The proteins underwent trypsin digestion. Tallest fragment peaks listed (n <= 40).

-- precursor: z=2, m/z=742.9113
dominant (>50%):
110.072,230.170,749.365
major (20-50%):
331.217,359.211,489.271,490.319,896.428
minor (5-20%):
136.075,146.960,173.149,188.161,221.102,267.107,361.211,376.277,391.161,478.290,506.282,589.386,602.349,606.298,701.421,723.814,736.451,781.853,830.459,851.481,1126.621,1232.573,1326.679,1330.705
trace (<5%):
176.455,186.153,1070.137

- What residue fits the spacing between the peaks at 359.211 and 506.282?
  Gap of 147.071 observed, consistent with residue mass 147.068 for phenylalanine (F).

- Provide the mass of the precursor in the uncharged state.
  1483.808 Da, calculated as (m/z − 1.00728) × 2.

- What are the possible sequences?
  [TMT6plex]-EFQDFVNK[TMT6plex]
Conf.: secure, 99%
Not ruled out: none

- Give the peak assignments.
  {"230.170": "tag ion", "331.217": "a1", "359.211": "b1", "376.277": "y1", "391.161": "internal FQD", "478.290": "a2", "490.319": "y2", "506.282": "b2", "589.386": "y3", "736.451": "y4", "749.365": "b4", "851.481": "y5", "896.428": "b5", "1126.621": "y7"}

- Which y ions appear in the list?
  y1, y2, y3, y4, y5 and y7.